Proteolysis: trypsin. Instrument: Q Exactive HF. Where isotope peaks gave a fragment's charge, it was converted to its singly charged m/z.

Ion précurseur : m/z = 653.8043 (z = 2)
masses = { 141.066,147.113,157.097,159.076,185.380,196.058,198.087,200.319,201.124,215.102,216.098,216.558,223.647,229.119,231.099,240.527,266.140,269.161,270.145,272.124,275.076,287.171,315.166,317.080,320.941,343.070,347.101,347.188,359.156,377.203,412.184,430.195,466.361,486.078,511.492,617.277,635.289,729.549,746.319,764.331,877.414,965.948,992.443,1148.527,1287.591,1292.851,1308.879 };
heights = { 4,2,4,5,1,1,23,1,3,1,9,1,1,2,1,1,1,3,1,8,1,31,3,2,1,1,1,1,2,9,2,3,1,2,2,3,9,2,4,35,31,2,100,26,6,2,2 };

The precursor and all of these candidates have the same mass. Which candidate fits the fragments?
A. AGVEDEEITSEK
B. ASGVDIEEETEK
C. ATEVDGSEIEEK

B fits best. The number of matched b and y ions is 1 for A, 11 for B and 1 for C.

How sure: very high
Assigned peaks: 147.113 y1, 377.203 y3, 635.289 y5, 764.331 y6, 877.414 y7, 992.443 y8, 1148.527 y10, 159.076 b2, 216.098 b3, 315.166 b4, 430.195 b5, 617.277 y5-H2O, 746.319 y6-H2O, 141.066 b2-H2O, 198.087 b3-H2O, 412.184 b5-H2O, 287.171 a4, 157.097 internal GV, 201.124 internal DI-CO, 215.102 internal VD, 229.119 internal DI, 231.099 internal ET, 272.124 internal GVD, 359.156 internal SGVD